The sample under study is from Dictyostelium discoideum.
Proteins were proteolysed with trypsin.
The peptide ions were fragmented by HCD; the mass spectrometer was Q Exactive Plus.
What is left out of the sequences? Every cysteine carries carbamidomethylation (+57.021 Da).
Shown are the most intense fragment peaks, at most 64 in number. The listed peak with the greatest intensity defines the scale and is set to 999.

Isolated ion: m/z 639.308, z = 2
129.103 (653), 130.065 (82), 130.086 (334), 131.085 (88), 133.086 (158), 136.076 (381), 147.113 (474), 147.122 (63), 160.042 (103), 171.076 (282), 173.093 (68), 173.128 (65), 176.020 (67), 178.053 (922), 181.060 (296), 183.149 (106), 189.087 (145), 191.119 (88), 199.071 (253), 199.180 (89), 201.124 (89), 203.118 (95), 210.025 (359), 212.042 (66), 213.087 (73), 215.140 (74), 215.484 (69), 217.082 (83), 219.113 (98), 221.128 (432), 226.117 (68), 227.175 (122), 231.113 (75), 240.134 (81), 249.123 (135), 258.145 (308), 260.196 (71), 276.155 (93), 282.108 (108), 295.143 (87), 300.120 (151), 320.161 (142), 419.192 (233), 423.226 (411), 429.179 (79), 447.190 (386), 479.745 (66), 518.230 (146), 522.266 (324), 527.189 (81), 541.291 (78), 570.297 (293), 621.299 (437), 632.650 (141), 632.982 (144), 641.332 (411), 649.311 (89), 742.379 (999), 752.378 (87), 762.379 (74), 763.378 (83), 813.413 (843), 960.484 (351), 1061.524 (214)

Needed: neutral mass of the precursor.
Taking the proton mass 1.00728 off the m/z and then multiplying by 2 gives 1276.601 Da.

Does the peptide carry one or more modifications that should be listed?
No modification to report.

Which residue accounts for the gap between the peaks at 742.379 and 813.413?
The match is alanine (A): gap 71.034, residue mass 71.037.

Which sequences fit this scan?
ESTFATAFFEK - 99%

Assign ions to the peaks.
129.103 -> y1-H2O+ | 130.086 -> y1-NH3+ | 147.113 -> y1+ | 173.093 -> internal-AT | 189.087 -> a2+ | 191.119 -> internal-FA-CO | 199.071 -> b2-H2O+ | 217.082 -> b2+ | 219.113 -> internal-FA | 221.128 -> internal-TF-CO | 231.113 -> internal-TF-H2O | 249.123 -> internal-TF | 258.145 -> y2-H2O+ | 276.155 -> y2+ | 295.143 -> internal-FF | 300.120 -> b3-H2O+ | 320.161 -> internal-TFA | 423.226 -> y3+ | 447.190 -> b4-H2O+ | 518.230 -> b5-H2O+ | 522.266 -> y9-H2O++ | 570.297 -> y4+ | 641.332 -> y5+ | 742.379 -> y6+ | 813.413 -> y7+ | 960.484 -> y8+ | 1061.524 -> y9+

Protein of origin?
Nucleoporin 210 (nup210, Q54IS9), residues 1669 to 1679.

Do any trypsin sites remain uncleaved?
Zero missed sites.